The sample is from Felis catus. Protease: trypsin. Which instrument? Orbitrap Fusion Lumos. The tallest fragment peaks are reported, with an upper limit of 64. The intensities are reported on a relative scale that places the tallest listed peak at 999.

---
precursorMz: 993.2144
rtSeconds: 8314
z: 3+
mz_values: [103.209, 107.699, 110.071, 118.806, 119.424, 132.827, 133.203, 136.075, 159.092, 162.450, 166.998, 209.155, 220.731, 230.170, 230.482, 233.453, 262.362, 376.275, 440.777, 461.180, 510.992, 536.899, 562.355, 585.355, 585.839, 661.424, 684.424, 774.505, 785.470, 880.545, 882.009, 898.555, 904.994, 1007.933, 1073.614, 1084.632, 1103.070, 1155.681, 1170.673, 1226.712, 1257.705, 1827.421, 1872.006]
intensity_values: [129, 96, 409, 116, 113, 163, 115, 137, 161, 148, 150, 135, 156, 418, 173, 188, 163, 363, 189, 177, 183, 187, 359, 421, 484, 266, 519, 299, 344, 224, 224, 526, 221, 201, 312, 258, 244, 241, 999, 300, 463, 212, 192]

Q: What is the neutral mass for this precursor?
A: Multiplying (m/z − 1.00728) by 3 gives a neutral mass of 2976.621 Da.

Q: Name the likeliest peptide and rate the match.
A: [TMT6plex]-AGQVVTIWAAGAGATHSPPSDLVWK[TMT6plex] - firm

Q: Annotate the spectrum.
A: 1170.673: y8; 898.555: b7; 684.424: b5; 585.839: y8++; 1257.705: y9; 585.355: b4; 230.170: tag ion; 110.071: H immonium; 376.275: y1; 562.355: y2; 785.470: b6; 1073.614: y7; 1226.712: b10; 774.505: y4; 661.424: y3; 1084.632: b8; 1155.681: b9; 880.545: b7-H2O; 159.092: W immonium

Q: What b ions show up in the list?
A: b4, b5, b6, b7, b8, b9 and b10.

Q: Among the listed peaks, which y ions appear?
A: y1, y2, y3, y4, y7, y8 and y9.

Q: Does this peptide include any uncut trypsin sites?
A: No site was missed.